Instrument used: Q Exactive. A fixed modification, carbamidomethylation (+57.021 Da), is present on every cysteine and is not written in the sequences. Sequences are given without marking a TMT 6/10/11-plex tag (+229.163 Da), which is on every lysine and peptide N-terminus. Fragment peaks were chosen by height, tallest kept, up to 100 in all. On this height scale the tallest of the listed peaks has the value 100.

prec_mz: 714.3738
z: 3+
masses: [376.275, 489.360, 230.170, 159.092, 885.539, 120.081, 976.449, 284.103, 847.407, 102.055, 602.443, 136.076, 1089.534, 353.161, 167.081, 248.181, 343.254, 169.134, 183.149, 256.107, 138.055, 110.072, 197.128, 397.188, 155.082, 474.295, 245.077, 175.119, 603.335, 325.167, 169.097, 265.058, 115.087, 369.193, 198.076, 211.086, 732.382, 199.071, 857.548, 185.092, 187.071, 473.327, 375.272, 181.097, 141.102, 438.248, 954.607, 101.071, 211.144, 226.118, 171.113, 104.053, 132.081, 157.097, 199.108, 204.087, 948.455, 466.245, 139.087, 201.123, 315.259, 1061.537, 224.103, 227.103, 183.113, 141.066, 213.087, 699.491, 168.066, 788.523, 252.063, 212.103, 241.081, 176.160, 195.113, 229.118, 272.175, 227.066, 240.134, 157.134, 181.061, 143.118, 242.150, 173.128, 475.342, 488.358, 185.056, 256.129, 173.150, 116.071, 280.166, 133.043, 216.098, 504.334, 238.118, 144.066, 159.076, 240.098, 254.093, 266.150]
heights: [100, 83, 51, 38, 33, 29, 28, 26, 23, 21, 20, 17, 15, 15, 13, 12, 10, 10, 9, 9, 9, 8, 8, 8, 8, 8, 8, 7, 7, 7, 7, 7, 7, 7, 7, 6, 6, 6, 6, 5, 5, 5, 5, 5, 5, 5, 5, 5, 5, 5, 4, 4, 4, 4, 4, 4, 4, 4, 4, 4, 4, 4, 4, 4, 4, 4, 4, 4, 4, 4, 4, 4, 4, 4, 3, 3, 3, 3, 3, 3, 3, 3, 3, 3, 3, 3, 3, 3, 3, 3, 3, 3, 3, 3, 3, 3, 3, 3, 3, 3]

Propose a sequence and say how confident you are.
LMEEDELPS(+79.97)WIIK
P(correct): 99%

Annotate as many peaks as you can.
102.055 [imm E], 104.053 [imm M], 159.092 [imm W], 230.170 [intact tag], 315.259 [a1], 343.254 [b1], 376.275 [y1], 474.295 [b2], 489.360 [y2], 602.443 [y3], 603.335 [b3], 732.382 [b4], 788.523 [y4], 847.407 [b5], 857.548 [y5-H3PO4], 948.455 [a6], 976.449 [b6], 1061.537 [a7], 1089.534 [b7]

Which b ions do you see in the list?
b1, b2, b3, b4, b5, b6 and b7.

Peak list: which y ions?
y1, y2, y3 and y4.